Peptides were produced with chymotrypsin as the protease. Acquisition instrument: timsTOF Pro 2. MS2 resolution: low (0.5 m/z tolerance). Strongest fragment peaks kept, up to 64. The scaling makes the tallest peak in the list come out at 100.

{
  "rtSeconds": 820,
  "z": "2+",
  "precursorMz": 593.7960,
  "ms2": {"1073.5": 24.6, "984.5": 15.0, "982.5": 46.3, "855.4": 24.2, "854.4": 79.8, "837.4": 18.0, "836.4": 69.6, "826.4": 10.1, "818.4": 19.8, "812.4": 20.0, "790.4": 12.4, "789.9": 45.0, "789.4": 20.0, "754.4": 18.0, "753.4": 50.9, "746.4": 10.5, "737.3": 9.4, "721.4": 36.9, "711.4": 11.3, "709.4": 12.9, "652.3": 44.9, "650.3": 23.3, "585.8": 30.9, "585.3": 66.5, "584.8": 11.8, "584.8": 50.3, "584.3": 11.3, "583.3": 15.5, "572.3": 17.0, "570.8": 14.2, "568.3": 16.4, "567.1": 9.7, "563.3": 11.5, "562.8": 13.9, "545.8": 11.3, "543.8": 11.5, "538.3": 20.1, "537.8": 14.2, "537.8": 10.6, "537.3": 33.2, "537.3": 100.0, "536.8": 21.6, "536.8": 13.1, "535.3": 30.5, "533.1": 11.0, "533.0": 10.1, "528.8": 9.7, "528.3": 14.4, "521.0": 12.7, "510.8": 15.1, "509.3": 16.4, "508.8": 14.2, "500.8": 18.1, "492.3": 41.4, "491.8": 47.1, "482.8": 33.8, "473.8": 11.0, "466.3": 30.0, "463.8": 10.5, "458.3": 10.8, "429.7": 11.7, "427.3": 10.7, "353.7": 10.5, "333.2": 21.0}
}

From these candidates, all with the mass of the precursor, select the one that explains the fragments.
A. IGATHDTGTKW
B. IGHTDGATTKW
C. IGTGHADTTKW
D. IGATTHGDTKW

(C)
How many b and y ions match? 10 for A, 11 for B, 16 for C and 9 for D.

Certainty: secure
Peak labels:
537.3,b6
854.4,b9
836.4,b9-H2O
753.4,b8
584.8,parent-H2O++
491.8,b10++
982.5,b10
652.3,b7
721.4,y6
535.3,y4
466.3,b5
1073.5,y10
855.4,b9 iso1
650.3,y5
333.2,y2
754.4,b8 iso1
837.4,b9-H2O iso1
508.8,y9++
429.7,y7++
458.3,y8++